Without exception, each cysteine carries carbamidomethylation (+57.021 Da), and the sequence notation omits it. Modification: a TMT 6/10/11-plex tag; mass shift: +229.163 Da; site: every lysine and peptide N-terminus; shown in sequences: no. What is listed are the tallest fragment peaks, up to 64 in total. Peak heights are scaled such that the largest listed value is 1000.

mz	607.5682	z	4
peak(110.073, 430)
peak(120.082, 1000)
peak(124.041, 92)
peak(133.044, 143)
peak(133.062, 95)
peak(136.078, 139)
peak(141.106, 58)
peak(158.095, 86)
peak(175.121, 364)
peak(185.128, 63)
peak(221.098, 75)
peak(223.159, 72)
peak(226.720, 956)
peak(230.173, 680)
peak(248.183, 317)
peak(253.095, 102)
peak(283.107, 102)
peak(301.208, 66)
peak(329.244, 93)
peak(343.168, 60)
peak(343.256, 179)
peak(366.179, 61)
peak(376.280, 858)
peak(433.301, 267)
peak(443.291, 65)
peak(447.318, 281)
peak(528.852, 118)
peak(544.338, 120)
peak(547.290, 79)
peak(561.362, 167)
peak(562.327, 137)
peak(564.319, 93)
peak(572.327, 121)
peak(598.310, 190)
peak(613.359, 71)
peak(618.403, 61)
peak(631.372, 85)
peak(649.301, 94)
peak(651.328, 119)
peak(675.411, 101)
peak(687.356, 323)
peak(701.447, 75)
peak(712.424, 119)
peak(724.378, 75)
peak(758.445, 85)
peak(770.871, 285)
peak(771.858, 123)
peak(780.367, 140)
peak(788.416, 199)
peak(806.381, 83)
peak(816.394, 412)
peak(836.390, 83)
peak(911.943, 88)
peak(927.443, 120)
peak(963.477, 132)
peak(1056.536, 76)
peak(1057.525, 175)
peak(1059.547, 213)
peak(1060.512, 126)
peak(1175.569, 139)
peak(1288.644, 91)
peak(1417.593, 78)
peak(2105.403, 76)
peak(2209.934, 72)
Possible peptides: {"VNEDEFPDLHDAPASNAK": "99%"}
Calculated mass: 2426.2120 Da; Precursor mass error: +13.1 ppm; Cleavages seen: 14 of 17; Measured neutral mass: 2426.244 Da; Order taken from the database: H10-D11, P13-S15
Labelled peaks:
peak(110.073, 430) "Imm-H"
peak(120.082, 1000) "Imm-F"
peak(124.041, 92) "?"
peak(133.044, 143) "?"
peak(133.062, 95) "?"
peak(136.078, 139) "?"
peak(141.106, 58) "?"
peak(158.095, 86) "?"
peak(175.121, 364) "?"
peak(185.128, 63) "?"
peak(221.098, 75) "?"
peak(223.159, 72) "?"
peak(226.720, 956) "?"
peak(230.173, 680) "intact tag"
peak(248.183, 317) "?"
peak(253.095, 102) "internal HD"
peak(283.107, 102) "?"
peak(301.208, 66) "?"
peak(329.244, 93) "b1"
peak(343.168, 60) "?"
peak(343.256, 179) "?"
peak(366.179, 61) "internal DLH"
peak(376.280, 858) "y1"
peak(433.301, 267) "?"
peak(443.291, 65) "b2"
peak(447.318, 281) "y2"
peak(528.852, 118) "?"
peak(544.338, 120) "a3"
peak(547.290, 79) "?"
peak(561.362, 167) "y3"
peak(562.327, 137) "?"
peak(564.319, 93) "?"
peak(572.327, 121) "b3"
peak(598.310, 190) "?"
peak(613.359, 71) "?"
peak(618.403, 61) "?"
peak(631.372, 85) "y4-NH3"
peak(649.301, 94) "internal PDLHDA"
peak(651.328, 119) "?"
peak(675.411, 101) "?"
peak(687.356, 323) "b4"
peak(701.447, 75) "?"
peak(712.424, 119) "?"
peak(724.378, 75) "y12-NH3^2"
peak(758.445, 85) "?"
peak(770.871, 285) "b11^2"
peak(771.858, 123) "?"
peak(780.367, 140) "?"
peak(788.416, 199) "a5"
peak(806.381, 83) "b12^2"
peak(816.394, 412) "b5"
peak(836.390, 83) "?"
peak(911.943, 88) "?"
peak(927.443, 120) "?"
peak(963.477, 132) "b6"
peak(1056.536, 76) "?"
peak(1057.525, 175) "?"
peak(1059.547, 213) "?"
peak(1060.512, 126) "b7"
peak(1175.569, 139) "b8"
peak(1288.644, 91) "b9"
peak(1417.593, 78) "?"
peak(2105.403, 76) "?"
peak(2209.934, 72) "?"

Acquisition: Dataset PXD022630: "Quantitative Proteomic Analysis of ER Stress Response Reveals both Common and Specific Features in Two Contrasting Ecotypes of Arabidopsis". The biological material was derived from Arabidopsis thaliana. Sample details: material: whole seedlings. Enzyme used for proteolysis: trypsin. Data were collected with HCD fragmentation on Q Exactive.